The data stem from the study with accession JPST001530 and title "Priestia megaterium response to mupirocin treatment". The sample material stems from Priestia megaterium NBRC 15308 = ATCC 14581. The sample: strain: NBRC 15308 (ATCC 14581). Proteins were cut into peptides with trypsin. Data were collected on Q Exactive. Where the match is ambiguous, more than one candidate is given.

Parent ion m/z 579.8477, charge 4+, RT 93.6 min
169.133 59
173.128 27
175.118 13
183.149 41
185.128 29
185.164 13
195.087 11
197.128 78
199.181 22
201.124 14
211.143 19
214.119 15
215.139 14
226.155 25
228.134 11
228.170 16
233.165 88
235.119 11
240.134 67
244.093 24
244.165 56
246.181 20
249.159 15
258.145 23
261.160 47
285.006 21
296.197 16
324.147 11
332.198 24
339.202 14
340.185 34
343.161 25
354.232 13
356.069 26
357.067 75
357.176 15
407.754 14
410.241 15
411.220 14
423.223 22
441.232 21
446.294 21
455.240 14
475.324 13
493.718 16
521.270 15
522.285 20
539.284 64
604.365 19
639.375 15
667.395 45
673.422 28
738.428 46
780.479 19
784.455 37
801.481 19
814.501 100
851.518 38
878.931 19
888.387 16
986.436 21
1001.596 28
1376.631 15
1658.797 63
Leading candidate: LVIHGFLAPVVNELPIETVKK
ID confidence: 90%
Modified residues: none
Intensity explained: 14%
Cleavages seen: 6 of 20
Source protein: FeS assembly protein SufD (sufD, A0A0B6AN83)
Order not fixed by the main ion series: L1-F6, P9-L14, P15-I16, T18-K21
Peaks accounted for:
185.16	a2
407.75	y7²⁺
475.32	y4
604.37	y5
667.40	b6
780.48	b7
814.50	y7
851.52	b8